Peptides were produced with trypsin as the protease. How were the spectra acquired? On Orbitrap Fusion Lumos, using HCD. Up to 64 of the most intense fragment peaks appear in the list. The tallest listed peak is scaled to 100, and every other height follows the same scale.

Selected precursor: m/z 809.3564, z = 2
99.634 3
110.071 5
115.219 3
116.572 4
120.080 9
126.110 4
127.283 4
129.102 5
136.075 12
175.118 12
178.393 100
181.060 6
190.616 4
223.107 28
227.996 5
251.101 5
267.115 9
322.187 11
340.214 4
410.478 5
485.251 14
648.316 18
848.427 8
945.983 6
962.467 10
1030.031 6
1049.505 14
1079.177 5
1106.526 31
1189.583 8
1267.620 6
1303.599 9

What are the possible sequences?
SYNM[+15.9949]GSNSIYYFR - firm

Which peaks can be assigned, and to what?
120.080  Imm-F
136.075  Imm-Y
175.118  y1
223.107  a2
251.101  b2
322.187  y2
485.251  y3
648.316  y4
848.427  y6
962.467  y7
1049.505  y8
1106.526  y9
1303.599  y11-CH4SO

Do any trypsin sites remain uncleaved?
No missed cleavages.